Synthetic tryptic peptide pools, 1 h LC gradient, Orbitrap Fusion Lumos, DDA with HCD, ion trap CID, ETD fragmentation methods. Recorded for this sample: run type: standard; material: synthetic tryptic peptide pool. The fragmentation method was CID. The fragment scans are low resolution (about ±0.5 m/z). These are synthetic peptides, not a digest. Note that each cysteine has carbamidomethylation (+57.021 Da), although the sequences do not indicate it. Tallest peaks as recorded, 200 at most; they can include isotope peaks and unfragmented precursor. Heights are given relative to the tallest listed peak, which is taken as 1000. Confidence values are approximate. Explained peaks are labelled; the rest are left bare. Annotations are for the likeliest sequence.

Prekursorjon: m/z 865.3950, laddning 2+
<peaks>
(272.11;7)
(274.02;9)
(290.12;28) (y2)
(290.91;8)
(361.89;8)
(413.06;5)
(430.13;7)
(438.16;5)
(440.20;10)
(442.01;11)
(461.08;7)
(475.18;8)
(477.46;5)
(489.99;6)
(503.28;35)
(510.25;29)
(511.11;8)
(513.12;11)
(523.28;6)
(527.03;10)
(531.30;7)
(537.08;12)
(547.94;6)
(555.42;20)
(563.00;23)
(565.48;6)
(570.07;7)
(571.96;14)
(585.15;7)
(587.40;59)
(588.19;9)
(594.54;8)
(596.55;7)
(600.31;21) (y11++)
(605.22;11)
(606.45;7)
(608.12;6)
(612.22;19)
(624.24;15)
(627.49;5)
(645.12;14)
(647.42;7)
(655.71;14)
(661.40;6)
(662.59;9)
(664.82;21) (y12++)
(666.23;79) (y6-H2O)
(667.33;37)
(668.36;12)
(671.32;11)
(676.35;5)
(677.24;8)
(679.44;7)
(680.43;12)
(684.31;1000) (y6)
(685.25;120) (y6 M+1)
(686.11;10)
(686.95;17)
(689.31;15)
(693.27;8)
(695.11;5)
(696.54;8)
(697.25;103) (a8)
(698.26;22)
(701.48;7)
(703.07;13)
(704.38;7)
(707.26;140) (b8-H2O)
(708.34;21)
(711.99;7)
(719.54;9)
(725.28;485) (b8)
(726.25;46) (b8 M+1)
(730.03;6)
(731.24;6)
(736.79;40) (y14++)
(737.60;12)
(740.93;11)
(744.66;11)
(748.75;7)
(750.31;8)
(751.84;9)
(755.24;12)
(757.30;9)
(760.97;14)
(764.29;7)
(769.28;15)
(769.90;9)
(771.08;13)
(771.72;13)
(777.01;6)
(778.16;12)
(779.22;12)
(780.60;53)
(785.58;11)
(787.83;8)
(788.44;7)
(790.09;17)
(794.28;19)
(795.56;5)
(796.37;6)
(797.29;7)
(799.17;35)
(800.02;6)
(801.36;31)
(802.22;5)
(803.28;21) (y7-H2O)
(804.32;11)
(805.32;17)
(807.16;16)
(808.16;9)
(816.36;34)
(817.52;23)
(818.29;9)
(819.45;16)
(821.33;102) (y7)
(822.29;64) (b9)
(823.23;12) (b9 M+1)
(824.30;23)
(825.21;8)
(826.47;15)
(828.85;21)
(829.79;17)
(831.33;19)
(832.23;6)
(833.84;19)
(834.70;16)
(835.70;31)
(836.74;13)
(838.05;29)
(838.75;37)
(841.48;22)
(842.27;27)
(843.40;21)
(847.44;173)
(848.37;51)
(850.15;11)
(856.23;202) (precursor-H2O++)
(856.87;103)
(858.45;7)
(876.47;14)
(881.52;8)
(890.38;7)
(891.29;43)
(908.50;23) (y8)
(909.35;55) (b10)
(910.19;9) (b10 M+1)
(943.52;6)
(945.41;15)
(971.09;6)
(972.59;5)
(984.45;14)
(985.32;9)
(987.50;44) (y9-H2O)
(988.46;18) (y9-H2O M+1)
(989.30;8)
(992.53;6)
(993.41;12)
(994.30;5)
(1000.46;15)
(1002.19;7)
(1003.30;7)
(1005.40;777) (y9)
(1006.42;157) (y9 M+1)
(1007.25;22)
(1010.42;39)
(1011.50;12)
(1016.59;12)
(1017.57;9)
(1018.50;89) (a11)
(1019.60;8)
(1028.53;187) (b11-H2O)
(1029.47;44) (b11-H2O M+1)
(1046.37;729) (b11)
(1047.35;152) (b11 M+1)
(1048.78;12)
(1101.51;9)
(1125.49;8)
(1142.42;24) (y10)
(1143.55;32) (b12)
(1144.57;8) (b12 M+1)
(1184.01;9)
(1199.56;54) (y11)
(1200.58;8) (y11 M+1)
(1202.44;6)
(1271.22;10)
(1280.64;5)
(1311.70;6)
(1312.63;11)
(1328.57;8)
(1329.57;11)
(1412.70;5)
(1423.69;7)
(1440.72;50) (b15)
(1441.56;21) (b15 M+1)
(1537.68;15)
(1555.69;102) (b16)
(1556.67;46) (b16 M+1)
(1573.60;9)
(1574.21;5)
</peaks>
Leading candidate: GISGSEGHPSHPPAEDR
Estimated probability: 0.99
Mods: none; Molecular formula: C71H108N24O27; Theoretical neutral mass: 1728.7816 Da; Precursor mass error: -3.5 ppm; Explained intensity: 68%; Bonds covered: 11 of 16; Observed mass: 1728.775 Da; Order not fixed by the main ion series: G1-S3, G4-S5, P13-E15